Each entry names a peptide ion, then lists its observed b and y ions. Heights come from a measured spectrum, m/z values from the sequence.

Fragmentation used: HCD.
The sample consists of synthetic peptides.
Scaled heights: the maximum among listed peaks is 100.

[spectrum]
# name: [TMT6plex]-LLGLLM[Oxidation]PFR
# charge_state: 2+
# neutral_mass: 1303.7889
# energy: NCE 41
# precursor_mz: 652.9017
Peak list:
175.119 = 63.0% y1; 322.187 = 3.0% y2; 343.254 = 72.0% b1; 419.240 = 32.0% y3; 456.338 = 29.0% b2
513.360 = 56.0% b3; 626.444 = 100.0% b4; 739.528 = 69.0% b5; 849.465 = 3.0% y7; 886.563 = 5.0% b6
962.549 = 2.0% y8

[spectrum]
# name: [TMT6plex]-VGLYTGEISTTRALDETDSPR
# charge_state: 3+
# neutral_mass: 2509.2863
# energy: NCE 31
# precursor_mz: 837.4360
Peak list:
175.119 = 12.7% y1; 272.172 = 6.3% y2; 329.239 = 14.3% b1; 359.204 = 73.0% y3; 386.260 = 4.8% b2
474.231 = 3.2% y4; 499.344 = 6.3% b3; 575.278 = 7.9% y5; 662.407 = 6.3% b4; 704.321 = 39.7% y6
754.420 = 7.9% b12^2; 763.455 = 3.2% b5; 781.394 = 25.4% y14^2; 846.480 = 4.8% b14^2; 874.427 = 3.2% y16^2
903.994 = 73.0% b15^2; 924.950 = 6.3% y17^2; 932.432 = 4.8% y8; 949.519 = 19.0% b7; 968.515 = 12.7% b16^2
1003.469 = 7.9% y9; 1006.482 = 7.9% y18^2; 1019.039 = 4.8% b17^2; 1062.603 = 6.3% b8; 1076.552 = 100.0% b18^2
1091.535 = 25.4% y20^2; 1120.068 = 14.3% b19^2; 1168.595 = 7.9% b20^2

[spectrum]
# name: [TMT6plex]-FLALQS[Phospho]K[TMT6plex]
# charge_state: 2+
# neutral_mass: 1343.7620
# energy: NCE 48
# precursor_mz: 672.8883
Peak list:
377.239 = 100.0% b1; 490.323 = 64.0% b2; 561.360 = 53.0% b3; 674.444 = 10.0% b4; 802.502 = 3.0% b5

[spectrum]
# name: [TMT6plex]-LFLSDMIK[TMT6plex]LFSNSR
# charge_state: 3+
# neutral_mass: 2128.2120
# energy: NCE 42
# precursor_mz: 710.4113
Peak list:
175.119 = 77.0% y1; 262.151 = 16.0% y2; 343.254 = 100.0% b1; 376.194 = 10.0% y3; 463.226 = 29.0% y4
490.323 = 66.0% b2; 603.407 = 27.0% b3; 610.294 = 29.0% y5; 662.884 = 58.0% y9^2; 690.439 = 15.0% b4
703.928 = 56.0% b8^2; 720.398 = 9.0% y10^2; 723.378 = 32.0% y6; 760.470 = 21.0% b9^2; 763.914 = 13.0% y11^2
805.466 = 75.0% b5; 893.990 = 19.0% y13^2; 936.506 = 24.0% b6; 978.057 = 9.0% b13^2; 1049.590 = 14.0% b7
1080.636 = 8.0% y7

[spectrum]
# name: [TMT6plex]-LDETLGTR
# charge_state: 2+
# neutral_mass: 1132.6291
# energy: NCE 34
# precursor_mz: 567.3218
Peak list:
175.119 = 92.0% y1; 276.167 = 7.0% y2; 333.188 = 12.0% y3; 343.254 = 33.0% b1; 446.272 = 9.0% y4
458.281 = 100.0% b2; 547.320 = 54.0% y5; 587.324 = 51.0% b3; 676.362 = 79.0% y6; 688.371 = 50.0% b4
791.389 = 33.0% y7; 801.456 = 35.0% b5; 858.477 = 34.0% b6; 959.525 = 22.0% b7

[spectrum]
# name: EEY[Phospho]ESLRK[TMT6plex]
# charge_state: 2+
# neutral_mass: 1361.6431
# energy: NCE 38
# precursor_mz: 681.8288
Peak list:
259.092 = 11.0% b2; 366.750 = 57.0% y4^2; 376.276 = 100.0% y1; 431.271 = 9.0% y5^2; 502.122 = 9.0% b3
532.377 = 3.0% y2; 552.786 = 60.0% y6^2; 617.308 = 21.0% y7^2; 732.493 = 4.0% y4; 987.382 = 36.0% b7

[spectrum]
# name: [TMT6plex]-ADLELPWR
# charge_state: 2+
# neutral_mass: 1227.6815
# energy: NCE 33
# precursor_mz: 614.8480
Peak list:
175.119 = 100.0% y1; 301.207 = 24.0% b1; 361.198 = 3.0% y2; 416.234 = 100.0% b2; 458.251 = 24.0% y3
529.318 = 17.0% b3; 571.335 = 65.0% y4; 658.361 = 94.0% b4; 700.378 = 4.0% y5; 771.445 = 59.0% b5
813.462 = 31.0% y6; 868.498 = 5.0% b6; 928.489 = 8.0% y7; 1054.577 = 7.0% b7

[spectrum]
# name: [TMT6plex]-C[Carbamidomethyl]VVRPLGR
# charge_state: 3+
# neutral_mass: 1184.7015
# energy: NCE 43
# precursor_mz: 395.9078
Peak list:
175.119 = 70.0% y1; 221.642 = 6.0% y4^2; 232.140 = 21.0% y2; 299.693 = 3.0% y5^2; 345.224 = 20.0% y3
349.227 = 6.0% y6^2; 372.723 = 12.0% b4^2; 390.201 = 100.0% b1; 398.761 = 10.0% y7^2; 421.249 = 4.0% b5^2
442.277 = 79.0% y4; 489.269 = 48.0% b2; 506.302 = 5.0% b7^2; 588.338 = 9.0% b3

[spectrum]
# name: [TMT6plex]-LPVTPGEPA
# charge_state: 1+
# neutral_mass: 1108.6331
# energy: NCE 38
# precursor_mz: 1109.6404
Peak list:
187.108 = 32.0% y2; 316.150 = 1.0% y3; 343.254 = 100.0% b1; 440.307 = 22.0% b2; 470.225 = 17.0% y5
539.375 = 36.0% b3; 571.272 = 3.0% y6; 640.423 = 26.0% b4; 767.393 = 1.0% y8; 794.497 = 2.0% b6
923.540 = 4.0% b7

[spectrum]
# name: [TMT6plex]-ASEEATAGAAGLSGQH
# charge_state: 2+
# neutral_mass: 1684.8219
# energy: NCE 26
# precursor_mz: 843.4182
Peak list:
156.077 = 100.0% y1; 301.207 = 11.0% b1; 341.157 = 18.0% y3; 428.189 = 29.0% y4; 517.282 = 6.0% b3
598.294 = 21.0% y6; 646.325 = 8.0% b4; 669.331 = 16.0% y7; 740.369 = 6.0% y8; 797.390 = 9.0% y9
818.409 = 13.0% b6; 889.446 = 20.0% b7; 946.468 = 8.0% b8; 1017.505 = 24.0% b9; 1088.542 = 20.0% b10
1145.564 = 15.0% b11; 1258.648 = 19.0% b12; 1345.680 = 10.0% b13; 1530.760 = 36.0% b15

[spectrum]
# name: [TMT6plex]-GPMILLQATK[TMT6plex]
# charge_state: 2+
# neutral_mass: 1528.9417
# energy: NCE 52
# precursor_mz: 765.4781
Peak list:
287.192 = 92.0% b1; 376.276 = 24.0% y1; 384.244 = 38.0% b2; 395.255 = 2.0% y5^2; 477.323 = 13.0% y2
515.285 = 100.0% b3; 548.361 = 9.0% y3; 628.369 = 43.0% b4; 676.419 = 2.0% y4; 741.453 = 15.0% b5
789.503 = 1.0% y5; 854.537 = 3.0% b6